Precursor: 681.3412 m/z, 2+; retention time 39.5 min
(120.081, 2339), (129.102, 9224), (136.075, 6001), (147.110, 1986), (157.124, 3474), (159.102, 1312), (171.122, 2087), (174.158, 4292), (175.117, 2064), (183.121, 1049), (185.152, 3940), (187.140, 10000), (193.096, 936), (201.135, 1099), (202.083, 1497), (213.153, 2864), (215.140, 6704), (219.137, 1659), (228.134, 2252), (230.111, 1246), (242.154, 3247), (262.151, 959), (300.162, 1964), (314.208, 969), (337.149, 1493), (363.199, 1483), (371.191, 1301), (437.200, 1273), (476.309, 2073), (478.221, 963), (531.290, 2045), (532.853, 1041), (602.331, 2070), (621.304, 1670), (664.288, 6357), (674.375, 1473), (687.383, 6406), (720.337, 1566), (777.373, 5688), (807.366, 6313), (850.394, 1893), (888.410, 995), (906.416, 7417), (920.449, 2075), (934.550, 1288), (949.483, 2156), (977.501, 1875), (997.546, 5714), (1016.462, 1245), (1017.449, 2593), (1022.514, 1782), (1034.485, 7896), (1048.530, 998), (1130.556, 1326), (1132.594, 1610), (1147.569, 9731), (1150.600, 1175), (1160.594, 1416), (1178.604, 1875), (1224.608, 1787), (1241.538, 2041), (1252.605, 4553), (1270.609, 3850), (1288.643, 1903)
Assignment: TILQELGEDTSR
Est. probability: 90%
Modifications: none
Chemical formula: C56H96N16O23
Monoisotopic mass: 1360.6834 Da
Mass error: -11.4 ppm
Cleavages seen: 9 of 11
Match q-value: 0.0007
Observed mass: 1360.668 Da
Peak identities: {"175.117": "y1", "215.140": "b2", "262.151": "y2", "363.199": "y3", "371.191": "internal-LQE", "478.221": "y4", "664.288": "y6", "777.373": "y7", "888.410": "y8-H2O", "906.416": "y8", "1016.462": "y9-H2O", "1017.449": "y9-NH3", "1034.485": "y9", "1147.569": "y10"}

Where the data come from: The enzyme used for digestion was trypsin.